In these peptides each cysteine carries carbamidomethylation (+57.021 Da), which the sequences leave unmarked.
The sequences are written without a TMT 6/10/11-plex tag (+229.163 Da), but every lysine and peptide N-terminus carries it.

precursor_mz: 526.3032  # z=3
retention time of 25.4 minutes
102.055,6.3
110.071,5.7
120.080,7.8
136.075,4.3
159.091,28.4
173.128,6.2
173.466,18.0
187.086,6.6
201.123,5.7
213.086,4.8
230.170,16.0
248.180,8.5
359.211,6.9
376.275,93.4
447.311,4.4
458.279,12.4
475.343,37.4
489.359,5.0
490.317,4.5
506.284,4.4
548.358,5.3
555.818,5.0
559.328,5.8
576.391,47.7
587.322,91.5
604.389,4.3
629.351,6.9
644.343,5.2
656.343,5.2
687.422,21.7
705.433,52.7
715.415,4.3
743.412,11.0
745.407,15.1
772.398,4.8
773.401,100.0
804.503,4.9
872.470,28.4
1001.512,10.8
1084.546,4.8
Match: EVEWVETVK (very strong)
Mods: only the fixed ones
Chemical formula: C67[13C]8H119N13[15N]2O21
Calculated monoisotopic mass: 1575.8914 Da
Error: -2.3 ppm
Bonds covered: 8 of 8
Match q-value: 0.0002
From protein: glycerol-3-phosphate dehydrogenase (CTHT_0001210, G0RZ04)
Residues: 626-634
Order not shown by the fragments: none
Explained peaks:
376.275 y1
475.343 y2
576.391 y3
705.433 y4
804.503 y5
359.211 b1
458.279 b2
587.322 b3
773.401 b4
872.470 b5
1001.512 b6
687.422 y4-18
1084.546 b7-18
559.328 a3
745.407 a4
173.128 int TV-28
201.123 int TV
102.055 E immonium
159.091 W immonium
230.170 tag ion

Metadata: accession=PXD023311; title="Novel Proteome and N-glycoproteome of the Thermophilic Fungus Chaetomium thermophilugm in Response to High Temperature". Organism of origin: Thermochaetoides thermophila. The sample was digested using trypsin. Spectra were acquired by HCD fragmentation; the instrument was Q Exactive Plus.